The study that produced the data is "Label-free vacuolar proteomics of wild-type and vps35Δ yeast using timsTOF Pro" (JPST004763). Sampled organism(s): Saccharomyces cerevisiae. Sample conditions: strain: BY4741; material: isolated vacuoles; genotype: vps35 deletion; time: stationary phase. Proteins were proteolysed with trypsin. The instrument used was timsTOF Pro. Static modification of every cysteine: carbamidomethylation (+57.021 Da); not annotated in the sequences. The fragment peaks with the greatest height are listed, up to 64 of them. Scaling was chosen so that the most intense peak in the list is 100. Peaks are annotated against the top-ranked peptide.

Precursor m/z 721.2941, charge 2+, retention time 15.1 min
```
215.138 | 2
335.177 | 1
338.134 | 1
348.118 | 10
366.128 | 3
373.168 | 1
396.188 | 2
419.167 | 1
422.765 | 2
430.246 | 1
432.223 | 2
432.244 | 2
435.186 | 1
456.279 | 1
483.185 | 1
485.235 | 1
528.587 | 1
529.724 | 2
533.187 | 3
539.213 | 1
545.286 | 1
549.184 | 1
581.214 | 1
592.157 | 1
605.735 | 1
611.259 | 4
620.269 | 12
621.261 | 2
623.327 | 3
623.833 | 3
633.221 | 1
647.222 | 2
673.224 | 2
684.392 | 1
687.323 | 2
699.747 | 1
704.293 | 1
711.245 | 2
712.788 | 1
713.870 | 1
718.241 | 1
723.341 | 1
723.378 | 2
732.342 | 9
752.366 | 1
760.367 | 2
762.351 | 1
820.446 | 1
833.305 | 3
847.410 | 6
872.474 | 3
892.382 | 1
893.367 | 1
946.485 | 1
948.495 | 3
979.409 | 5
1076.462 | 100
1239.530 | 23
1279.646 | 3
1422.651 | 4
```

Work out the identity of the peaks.
y3: 430.246
y6: 732.342
y7: 892.382
y8: 979.409
y9: 1076.462
y10: 1239.530
y10++: 620.269
b3: 366.128
y9-H2O++: 529.724
y10-H2O++: 611.259
b3-H2O: 348.118
a3: 338.134
precursor-NH3++: 712.788
internal-SYPS: 435.186
internal-PSCGM: 533.187

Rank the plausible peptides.
DSYPSCGMNWPK
Confidence: high
Runners-up: none in contention

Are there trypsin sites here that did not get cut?
The peptide contains none.

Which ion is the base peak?
You are looking at y9 at m/z 1076.462, which corresponds to the last 9 residues (PSCGMNWPK), charge 1+.

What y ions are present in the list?
y3, y6, y7, y8, y9 and y10.